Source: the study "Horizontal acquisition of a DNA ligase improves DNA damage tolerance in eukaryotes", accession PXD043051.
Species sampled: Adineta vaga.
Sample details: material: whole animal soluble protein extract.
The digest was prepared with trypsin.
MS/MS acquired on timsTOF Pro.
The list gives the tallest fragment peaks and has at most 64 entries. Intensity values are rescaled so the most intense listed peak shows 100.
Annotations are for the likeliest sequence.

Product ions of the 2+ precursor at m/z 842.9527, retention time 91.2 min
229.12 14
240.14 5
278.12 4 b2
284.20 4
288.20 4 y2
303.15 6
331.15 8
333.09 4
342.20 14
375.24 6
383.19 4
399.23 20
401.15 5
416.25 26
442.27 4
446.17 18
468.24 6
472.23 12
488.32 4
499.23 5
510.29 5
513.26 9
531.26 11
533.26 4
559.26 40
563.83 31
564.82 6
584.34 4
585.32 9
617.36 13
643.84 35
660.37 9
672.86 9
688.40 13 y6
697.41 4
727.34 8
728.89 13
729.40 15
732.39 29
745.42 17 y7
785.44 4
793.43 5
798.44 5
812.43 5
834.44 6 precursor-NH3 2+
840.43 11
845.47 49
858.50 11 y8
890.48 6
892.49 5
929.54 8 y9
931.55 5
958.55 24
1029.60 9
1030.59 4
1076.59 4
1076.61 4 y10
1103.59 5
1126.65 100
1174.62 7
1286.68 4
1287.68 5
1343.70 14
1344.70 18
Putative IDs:
#1 YNMSLFALGLSAELR | 0.75
Measured neutral mass: 1683.891 Da